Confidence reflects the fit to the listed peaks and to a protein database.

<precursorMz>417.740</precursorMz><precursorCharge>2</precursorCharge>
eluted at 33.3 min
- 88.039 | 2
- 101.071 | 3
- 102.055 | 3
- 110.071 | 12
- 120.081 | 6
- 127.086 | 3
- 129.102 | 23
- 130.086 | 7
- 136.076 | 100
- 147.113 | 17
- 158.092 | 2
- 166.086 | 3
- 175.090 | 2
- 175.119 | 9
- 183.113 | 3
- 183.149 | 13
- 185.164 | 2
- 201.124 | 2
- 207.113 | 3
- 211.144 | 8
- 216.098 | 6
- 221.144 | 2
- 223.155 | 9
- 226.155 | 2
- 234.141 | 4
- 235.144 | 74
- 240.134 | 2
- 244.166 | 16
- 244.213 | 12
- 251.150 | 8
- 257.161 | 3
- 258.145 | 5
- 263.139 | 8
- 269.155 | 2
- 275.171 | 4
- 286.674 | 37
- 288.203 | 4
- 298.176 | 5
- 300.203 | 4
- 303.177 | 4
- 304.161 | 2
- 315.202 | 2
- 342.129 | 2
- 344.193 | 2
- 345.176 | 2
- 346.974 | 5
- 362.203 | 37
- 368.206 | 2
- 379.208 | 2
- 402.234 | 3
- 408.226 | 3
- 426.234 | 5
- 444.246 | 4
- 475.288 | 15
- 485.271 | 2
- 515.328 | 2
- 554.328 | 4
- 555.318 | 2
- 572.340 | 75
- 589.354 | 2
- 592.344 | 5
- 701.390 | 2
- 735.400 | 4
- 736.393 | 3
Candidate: VYPISQK, 99%
Modifications: none | Explained intensity: 75% | Neutral mass: 833.465 Da | Order not shown by the fragments: none
Peaks accounted for:
ion	m/z
y1	147.113
y2	275.171
y3	362.203
y4	475.288
y5	572.340
y5++	286.674
y6	735.400
y6++	368.206
b2	263.139
y1-H2O	129.102
y1-NH3	130.086
y2-H2O	257.161
y2-NH3	258.145
y3-H2O	344.193
y3-NH3	345.176
y5-H2O	554.328
y5-NH3	555.318
a2	235.144
internal IS-H2O	183.113
internal PI-CO	183.149
internal IS	201.124
internal PI	211.144
internal SQ	216.098
internal PIS	298.176
internal PISQ	426.234
immonium Q	101.071
immonium Y	136.076

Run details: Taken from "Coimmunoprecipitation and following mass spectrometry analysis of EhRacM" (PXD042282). Taxon: Entamoeba histolytica HM-1:IMSS. Conditions of this sample: strain: HM-1:IMSS; material: trophozoites; genotype: empty vector (pEhEx-HA mock); treatment: DSP crosslinking; medium: BIS medium; extract: anti-HA co-immunoprecipitation eluate. Proteins were subjected to digestion with trypsin. Instrument used: Orbitrap Fusion Lumos.